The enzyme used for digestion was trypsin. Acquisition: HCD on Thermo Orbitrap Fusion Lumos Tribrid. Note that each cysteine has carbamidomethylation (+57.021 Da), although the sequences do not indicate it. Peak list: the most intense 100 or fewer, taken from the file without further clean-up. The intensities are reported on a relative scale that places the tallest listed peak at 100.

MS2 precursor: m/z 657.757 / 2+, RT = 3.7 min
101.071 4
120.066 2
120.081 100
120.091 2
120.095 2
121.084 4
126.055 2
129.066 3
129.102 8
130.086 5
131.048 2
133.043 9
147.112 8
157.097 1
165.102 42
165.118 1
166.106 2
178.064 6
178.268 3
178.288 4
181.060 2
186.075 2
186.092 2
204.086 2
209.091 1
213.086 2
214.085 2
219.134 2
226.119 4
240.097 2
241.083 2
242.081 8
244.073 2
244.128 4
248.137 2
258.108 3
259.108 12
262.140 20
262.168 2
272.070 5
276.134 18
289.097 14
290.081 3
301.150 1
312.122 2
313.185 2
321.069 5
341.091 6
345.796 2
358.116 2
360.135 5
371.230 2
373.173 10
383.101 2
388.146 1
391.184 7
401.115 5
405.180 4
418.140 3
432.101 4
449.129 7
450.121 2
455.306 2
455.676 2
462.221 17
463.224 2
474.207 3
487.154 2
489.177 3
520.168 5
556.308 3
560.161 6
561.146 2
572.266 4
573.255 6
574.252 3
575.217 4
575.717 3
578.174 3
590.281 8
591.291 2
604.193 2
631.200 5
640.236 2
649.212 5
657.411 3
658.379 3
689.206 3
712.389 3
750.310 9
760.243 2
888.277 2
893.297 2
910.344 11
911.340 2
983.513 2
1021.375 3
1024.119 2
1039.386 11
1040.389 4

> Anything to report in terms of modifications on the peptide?
No.

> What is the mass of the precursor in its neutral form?
It comes to 1313.499 Da, via (m/z − 1.00728) × 2.

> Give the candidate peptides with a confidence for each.
FQECCQAEDK
Probability: 0.99

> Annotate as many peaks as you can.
[(101.071, "immonium Q"), (120.081, "immonium F"), (121.084, "immonium F isotope"), (129.102, "y1-H2O"), (130.086, "y1-NH3"), (133.043, "immonium C(cam)"), (147.112, "y1"), (240.097, "internal QE-H2O"), (244.128, "y2-H2O"), (248.137, "a2"), (258.108, "internal QE"), (259.108, "b2-NH3"), (262.140, "y2"), (272.070, "internal EC-H2O"), (276.134, "b2"), (289.097, "internal CQ"), (290.081, "internal EC"), (321.069, "internal CC"), (360.135, "internal CQA"), (373.173, "y3-H2O"), (388.146, "b3-NH3"), (391.184, "y3"), (405.180, "b3"), (418.140, "internal QEC"), (449.129, "internal CCQ"), (455.676, "y7(2+)"), (462.221, "y4"), (463.224, "y4 isotope"), (489.177, "internal CQAE"), (520.168, "internal CCQA"), (572.266, "y5-H2O"), (573.255, "y5-NH3"), (575.217, "y9-H2O(2+)"), (575.717, "y9-H2O(2+) isotope"), (578.174, "internal QECC"), (590.281, "y5"), (750.310, "y6"), (910.344, "y7"), (911.340, "y7 isotope"), (1021.375, "y8-H2O"), (1039.386, "y8"), (1040.389, "y8 isotope")]

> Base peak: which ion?
For m/z 120.081, the assignment is immonium F: the immonium ion of phenylalanine.

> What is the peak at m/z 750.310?
You are looking at y6 at m/z 750.310, which corresponds to the last 6 residues (CQAEDK), charge 1+.

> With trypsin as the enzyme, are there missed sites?
The peptide contains none.